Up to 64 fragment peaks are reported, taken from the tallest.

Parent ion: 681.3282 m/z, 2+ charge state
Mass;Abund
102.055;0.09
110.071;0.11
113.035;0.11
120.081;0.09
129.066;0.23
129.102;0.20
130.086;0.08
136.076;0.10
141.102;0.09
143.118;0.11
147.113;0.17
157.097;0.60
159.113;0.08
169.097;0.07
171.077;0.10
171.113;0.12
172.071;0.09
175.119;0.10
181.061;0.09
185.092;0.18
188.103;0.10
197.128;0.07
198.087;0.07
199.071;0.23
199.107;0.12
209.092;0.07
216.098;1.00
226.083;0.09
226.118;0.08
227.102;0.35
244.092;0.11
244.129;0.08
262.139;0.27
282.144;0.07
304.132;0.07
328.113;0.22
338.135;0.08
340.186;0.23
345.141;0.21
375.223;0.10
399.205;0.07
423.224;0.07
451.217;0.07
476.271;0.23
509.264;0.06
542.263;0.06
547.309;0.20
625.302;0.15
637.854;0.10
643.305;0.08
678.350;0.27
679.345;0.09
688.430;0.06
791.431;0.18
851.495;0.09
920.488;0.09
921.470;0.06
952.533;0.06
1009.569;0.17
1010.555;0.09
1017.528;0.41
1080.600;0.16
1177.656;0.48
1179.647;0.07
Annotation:
* 147.113 = y1
* 262.139 = y2
* 375.223 = y3
* 476.271 = y4
* 547.309 = y5
* 678.350 = y6
* 791.431 = y7
* 1017.528 = y9
* 509.264 = y9 2+
* 216.098 = b2
* 345.141 = b3
* 129.102 = y1-H2O
* 130.086 = y1-NH3
* 244.129 = y2-H2O
* 198.087 = b2-H2O
* 199.071 = b2-NH3
* 328.113 = b3-NH3
* 188.103 = a2
* 199.107 = int(EP-CO)
* 209.092 = int(EP-H2O)
* 226.083 = int(NE-H2O)
* 227.102 = int(EP)
* 244.092 = int(NE)
* 304.132 = int(MAT)
* 340.186 = int(PEI)
* 542.263 = int(PEIMA)
* 102.055 = E immonium
ID: TNEPEIMATIDK (confidence 0.90)
Mods: none | Calculated monoisotopic mass: 1360.6544 Da | Intensity explained: 54% | Bond coverage: 9 of 11 | From protein: ATP synthase subunit alpha, mitochondrial (atp-1, P37211) | Organism: Neurospora crassa | Measured neutral mass: 1360.642 Da | Order not fixed by the main ion series: T1-N2, P4-E5

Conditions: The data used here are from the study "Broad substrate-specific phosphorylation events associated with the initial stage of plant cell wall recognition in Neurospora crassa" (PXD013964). Sampled organism(s): Neurospora crassa. Sample details: strain: FGSC 2489; genotype: wild type; medium: Vogel's salts, pre-grown on 2% sucrose; treatment: glucomannodextrins; dose: 2 mM; time: 2 minute. For digestion, trypsin was used. The peptides were measured on Q Exactive.